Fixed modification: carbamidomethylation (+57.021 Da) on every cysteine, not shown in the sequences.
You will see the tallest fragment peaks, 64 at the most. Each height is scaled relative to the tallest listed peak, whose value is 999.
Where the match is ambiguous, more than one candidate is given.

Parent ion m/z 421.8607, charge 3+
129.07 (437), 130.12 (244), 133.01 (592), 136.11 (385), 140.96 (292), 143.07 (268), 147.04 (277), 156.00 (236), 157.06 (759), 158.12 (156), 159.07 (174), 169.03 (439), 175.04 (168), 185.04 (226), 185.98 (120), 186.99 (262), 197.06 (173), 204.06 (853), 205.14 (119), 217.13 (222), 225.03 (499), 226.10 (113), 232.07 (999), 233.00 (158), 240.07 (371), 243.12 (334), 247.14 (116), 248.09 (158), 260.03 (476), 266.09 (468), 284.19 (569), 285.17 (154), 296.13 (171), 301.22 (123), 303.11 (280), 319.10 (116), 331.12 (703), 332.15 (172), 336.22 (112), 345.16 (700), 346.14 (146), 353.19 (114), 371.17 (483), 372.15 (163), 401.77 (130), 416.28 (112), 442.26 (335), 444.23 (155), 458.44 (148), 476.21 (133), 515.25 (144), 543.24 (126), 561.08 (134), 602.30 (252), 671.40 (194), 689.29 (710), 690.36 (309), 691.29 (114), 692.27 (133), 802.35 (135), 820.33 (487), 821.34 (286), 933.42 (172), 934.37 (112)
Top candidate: VCALMSCASHK
P(correct): 99%
Other possibilities: none
PTMs: only the fixed ones
Chemical formula: C50H86N16O16S3
Backbone bonds with an ion: 9 of 10
Precursor neutral mass: 1262.560 Da
Residues whose order the peaks leave open: V1-C2
Assignments:
129.07 437 y1-H2O
130.12 244 ?
133.01 592 ?
136.11 385 ?
140.96 292 ?
143.07 268 ?
147.04 277 y1
156.00 236 ?
157.06 759 ?
158.12 156 ?
159.07 174 ?
169.03 439 ?
175.04 168 ?
185.04 226 ?
185.98 120 ?
186.99 262 ?
197.06 173 ?
204.06 853 ?
205.14 119 ?
217.13 222 ?
225.03 499 ?
226.10 113 ?
232.07 999 a2
233.00 158 ?
240.07 371 ?
243.12 334 ?
247.14 116 ?
248.09 158 ?
260.03 476 b2
266.09 468 y2-H2O
284.19 569 y2
285.17 154 ?
296.13 171 ?
301.22 123 ?
303.11 280 a3
319.10 116 ?
331.12 703 b3
332.15 172 ?
336.22 112 ?
345.16 700 y6++
346.14 146 ?
353.19 114 y3-H2O
371.17 483 y3
372.15 163 y3 13C
401.77 130 ?
416.28 112 ?
442.26 335 y4
444.23 155 b4
458.44 148 ?
476.21 133 ?
515.25 144 ?
543.24 126 ?
561.08 134 ?
602.30 252 y5
671.40 194 ?
689.29 710 y6
690.36 309 y6 13C
691.29 114 ?
692.27 133 ?
802.35 135 y7-H2O
820.33 487 y7
821.34 286 y7 13C
933.42 172 y8
934.37 112 y8 13C

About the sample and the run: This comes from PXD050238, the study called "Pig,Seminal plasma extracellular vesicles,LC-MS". Organism(s): Sus scrofa domesticus. Recorded for this sample: strain: Yorkshire; material: seminal plasma extracellular vesicles; extract: ultracentrifugation-isolated vesicles, urea lysis, FASP trypsin digest. The protein sample was treated with trypsin for digestion. The spectra come from Orbitrap Fusion, and fragmentation was by HCD. Fragments were measured at unit resolution, so match them within 0.5 m/z.